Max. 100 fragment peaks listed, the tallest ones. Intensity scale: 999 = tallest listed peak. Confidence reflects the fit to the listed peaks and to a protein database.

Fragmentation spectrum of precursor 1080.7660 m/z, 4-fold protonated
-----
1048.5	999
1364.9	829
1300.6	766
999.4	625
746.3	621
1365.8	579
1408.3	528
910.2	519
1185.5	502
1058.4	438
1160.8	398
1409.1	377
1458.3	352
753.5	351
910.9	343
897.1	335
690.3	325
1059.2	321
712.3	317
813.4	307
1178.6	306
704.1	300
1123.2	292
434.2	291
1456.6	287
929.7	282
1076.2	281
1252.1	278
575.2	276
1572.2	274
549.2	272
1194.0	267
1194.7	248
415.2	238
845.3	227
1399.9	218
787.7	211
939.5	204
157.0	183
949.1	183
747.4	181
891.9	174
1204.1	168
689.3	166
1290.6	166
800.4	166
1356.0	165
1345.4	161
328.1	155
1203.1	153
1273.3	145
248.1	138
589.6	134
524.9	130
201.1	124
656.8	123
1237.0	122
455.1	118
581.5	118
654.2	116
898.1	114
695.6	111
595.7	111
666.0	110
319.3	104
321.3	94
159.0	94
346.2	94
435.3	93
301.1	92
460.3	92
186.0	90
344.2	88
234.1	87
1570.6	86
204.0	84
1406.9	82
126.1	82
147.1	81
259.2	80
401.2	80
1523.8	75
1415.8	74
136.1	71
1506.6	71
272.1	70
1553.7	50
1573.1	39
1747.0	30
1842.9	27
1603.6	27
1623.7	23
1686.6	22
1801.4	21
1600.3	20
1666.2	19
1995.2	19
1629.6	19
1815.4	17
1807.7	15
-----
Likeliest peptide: EQQLHKDLWPMVSPEDTQSLSFSEESPSKETSLDISSK
Certainty: probable
Mods: none | Molecular formula: C186H291N47O69S | Mass error: -1.8 ppm | Intensity explained: 27% | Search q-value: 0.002 | Source protein: Microtubule-associated protein 1A (Map1a, Q9QYR6) | Position in protein: 1165-1202 | Species: Mus musculus | Precursor neutral mass: 4319.035 Da | Residues whose order the peaks leave open: E1-H5, K6-W9, P10-M11, E15-D16, T17-L33
Peak labels:
147.1 y1
159.0 imm. W
234.1 y2
321.3 y3
434.2 y4
435.3 y4 M+1
549.2 y5
704.1 b11++
753.5 b12++
845.3 b14++
910.2 b15++ or y25+++
1048.5 y29+++
1178.6 b9
1194.0 y22++
1364.9 y25++
1408.3 y26++
1572.2 y29++
1842.9 y33++

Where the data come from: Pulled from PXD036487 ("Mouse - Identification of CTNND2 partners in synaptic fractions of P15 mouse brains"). The sample under study is from Mus musculus. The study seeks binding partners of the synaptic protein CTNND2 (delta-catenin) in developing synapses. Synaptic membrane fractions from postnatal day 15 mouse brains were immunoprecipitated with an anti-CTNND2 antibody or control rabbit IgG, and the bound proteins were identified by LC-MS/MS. Sample conditions: strain: Swiss; material: brain synaptic membrane fraction; time: postnatal day 15. Cleaved with trypsin. Acquired on Orbitrap Fusion with HCD. Fragment masses are of low resolution, good to about 0.5 m/z.